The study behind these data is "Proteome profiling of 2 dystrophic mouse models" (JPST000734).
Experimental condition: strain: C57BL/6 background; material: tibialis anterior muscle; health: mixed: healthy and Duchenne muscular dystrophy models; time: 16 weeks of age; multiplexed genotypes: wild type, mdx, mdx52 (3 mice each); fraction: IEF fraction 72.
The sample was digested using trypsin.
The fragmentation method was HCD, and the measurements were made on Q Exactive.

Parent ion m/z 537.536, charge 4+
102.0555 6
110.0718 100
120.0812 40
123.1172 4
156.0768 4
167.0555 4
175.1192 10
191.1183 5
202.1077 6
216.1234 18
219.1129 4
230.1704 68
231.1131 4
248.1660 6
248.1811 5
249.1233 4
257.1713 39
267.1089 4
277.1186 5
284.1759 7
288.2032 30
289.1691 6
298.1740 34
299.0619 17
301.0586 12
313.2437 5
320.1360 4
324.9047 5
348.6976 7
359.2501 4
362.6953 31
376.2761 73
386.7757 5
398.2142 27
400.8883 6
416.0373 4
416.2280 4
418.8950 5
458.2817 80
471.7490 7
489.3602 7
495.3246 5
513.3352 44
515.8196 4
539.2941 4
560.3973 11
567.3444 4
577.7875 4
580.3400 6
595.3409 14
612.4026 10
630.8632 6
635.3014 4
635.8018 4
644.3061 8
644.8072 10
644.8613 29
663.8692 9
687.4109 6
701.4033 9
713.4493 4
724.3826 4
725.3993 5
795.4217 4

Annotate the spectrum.
y1 at 376.2761, y2 at 513.3352, y2++ at 257.1713, y3 at 612.4026, y4 at 713.4493, b1 at 458.2817, b2 at 595.3409, b2++ at 298.1740, b3 at 724.3826, b3++ at 362.6953, b4 at 795.4217, b4++ at 398.2142, b5++ at 471.7490, b8++ at 644.3061, y1-NH3 at 359.2501, y2-H2O at 495.3246, b2-H2O++ at 289.1691, b7-H2O++ at 577.7875, b8-H2O++ at 635.3014, a2 at 567.3444, int AF-CO at 191.1183, int AF at 219.1129, int FT-H2O at 231.1131, int FT at 249.1233, int HE at 267.1089, int FE at 277.1186, immonium E at 102.0555, immonium H at 110.0718, immonium F at 120.0812, intact tag at 230.1704, b8-H2O++ M+1 at 635.8018, b8++ M+1 at 644.8072

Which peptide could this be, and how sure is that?
(tmt)-K(succ)HEAFETDFTVHK(tmt) [fairly confident]

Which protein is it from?
Spectrin alpha chain, non-erythrocytic 1 (Sptan1, P16546), residues 1911 to 1923.